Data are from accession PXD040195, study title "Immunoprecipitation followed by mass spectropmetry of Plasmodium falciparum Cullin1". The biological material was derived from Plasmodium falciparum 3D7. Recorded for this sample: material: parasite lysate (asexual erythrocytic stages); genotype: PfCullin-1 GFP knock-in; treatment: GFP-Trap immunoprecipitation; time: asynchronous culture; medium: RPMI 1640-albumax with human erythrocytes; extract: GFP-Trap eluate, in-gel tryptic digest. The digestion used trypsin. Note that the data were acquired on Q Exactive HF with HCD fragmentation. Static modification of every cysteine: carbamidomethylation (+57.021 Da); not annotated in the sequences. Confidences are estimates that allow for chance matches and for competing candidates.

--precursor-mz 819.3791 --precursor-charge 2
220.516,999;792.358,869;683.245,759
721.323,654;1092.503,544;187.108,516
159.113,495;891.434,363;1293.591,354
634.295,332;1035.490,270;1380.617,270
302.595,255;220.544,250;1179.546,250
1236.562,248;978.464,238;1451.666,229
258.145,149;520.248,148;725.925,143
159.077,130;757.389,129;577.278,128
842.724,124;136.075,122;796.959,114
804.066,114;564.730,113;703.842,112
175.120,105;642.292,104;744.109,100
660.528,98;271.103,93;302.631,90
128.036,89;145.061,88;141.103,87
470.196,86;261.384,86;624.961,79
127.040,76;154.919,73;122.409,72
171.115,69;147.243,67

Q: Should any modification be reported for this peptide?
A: The answer is no.

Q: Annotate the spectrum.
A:
* 175.120 = y1 +R
* 520.248 = y5
* 577.278 = y6 +G
* 634.295 = y7 +G
* 721.323 = y8 +S
* 792.358 = y9 +A
* 891.434 = y10 +V
* 978.464 = y11 +S
* 1035.490 = y12 +G
* 1092.503 = y13 +G
* 1179.546 = y14 +S
* 145.061 = b2 +SG
* 271.103 = b4-H2O
* 642.292 = b9-H2O
* 258.145 = internal-SVA

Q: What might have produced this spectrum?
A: SGGSVASGGSVASGGSGNSR
Probability correct: 99%